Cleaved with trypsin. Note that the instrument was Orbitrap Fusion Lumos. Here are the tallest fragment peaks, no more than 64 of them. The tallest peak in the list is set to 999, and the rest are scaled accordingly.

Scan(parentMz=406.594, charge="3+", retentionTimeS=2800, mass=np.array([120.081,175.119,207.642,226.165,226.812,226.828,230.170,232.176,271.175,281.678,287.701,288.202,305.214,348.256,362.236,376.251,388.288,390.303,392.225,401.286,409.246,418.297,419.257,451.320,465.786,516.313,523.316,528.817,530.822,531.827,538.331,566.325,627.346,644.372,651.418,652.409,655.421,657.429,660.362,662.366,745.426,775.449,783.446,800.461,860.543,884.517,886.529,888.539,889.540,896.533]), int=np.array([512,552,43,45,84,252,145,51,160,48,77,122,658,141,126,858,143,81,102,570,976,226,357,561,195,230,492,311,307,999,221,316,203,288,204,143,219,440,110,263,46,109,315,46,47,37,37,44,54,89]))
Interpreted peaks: y1 175.119, y2-NH3 271.175, b2++ 287.701, y2 288.202, whole tag 305.214, a1 390.303, y6-NH3++ 392.225, y3 401.286, b4++ 409.246, b1 418.297, b5++ 465.786, y4 516.313, y5-NH3 627.346, y5 644.372, y6-NH3 783.446
Sequence: (+304.21)-IRQDIIR
Chance of being right: 99%
Mods: a TMTpro tag on the N-terminus
Formula: C47[13C]7H97N15[15N]2O14
Theoretical neutral mass: 1216.7576 Da
Explained intensity: 38%
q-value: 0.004
Order not shown by the fragments: none